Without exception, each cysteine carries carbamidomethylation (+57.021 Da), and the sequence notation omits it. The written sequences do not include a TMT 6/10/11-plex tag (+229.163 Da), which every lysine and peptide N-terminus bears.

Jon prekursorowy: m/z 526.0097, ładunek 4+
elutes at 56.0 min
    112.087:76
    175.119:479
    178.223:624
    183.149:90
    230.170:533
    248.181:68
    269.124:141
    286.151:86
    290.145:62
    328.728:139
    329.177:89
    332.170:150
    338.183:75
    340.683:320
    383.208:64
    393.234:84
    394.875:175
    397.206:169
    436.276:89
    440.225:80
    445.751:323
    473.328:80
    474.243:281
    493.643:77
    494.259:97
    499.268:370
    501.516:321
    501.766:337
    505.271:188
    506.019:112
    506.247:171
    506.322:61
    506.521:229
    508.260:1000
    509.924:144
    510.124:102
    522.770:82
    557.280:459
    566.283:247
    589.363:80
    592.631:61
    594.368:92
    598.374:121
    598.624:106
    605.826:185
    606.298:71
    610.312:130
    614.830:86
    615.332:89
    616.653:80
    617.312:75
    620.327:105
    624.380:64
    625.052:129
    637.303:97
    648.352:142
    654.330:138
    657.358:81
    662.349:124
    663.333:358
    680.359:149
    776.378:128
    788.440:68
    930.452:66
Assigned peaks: 175.12 y1 +R | 290.15 y2 +D | 680.36 y5 +PHR | 340.68 y5++ | 445.75 y7++ +PL | 393.23 b1 +Y | 508.26 b2 +D | 637.30 b3 +E | 397.21 b4++ +R | 474.24 b6++ +PG | 522.77 b7++ +P | 566.28 y4-NH3 | 662.35 y5-H2O | 663.33 y5-NH3 | 332.17 y5-NH3++ | 605.83 y11-H3PO4++ | 776.38 b4-NH3 | 930.45 b6-NH3 | 557.28 b8-H3PO4++ | 501.52 p-H3PO4++++ | 286.15 ER internal | 440.23 ERPG internal | 506.25 PHRD internal | 112.09 imm. R-NH3 | 230.17 tag ion | 501.77 p-H3PO4++++ isotope
Best hit: YDERPGPS(ph)PLPHRDR, 0.99
PTMs: phosphorylation on S8; Chemical formula: C85[13C]4H139N27[15N]O29P; Calculated mass: 2100.0105 Da; Error: -0.4 ppm; Explained intensity: 57%; Source protein: U1 small nuclear ribonucleoprotein 70 kDa (Snrnp70, Q62376); Position in protein: 219-233; Taxon: Mus musculus; Observed mass: 2100.010 Da; Residues the ladder does not order: P5-G6, P9-L10, P11-R13

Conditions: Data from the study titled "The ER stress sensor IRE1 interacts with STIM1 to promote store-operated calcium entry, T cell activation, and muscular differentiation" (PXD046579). The sample comes from Mus musculus. Sample conditions: strain: mouse embryonic fibroblasts; material: cells; medium: 25 mM glucose medium; extract: Fe-NTA phosphopeptide enrichment; mixed genotypes: IRE1 knockout and IRE1 knockout with IRE1-HA re-expression. Enzyme: trypsin. MS/MS on Orbitrap Fusion Lumos, fragmentation by HCD.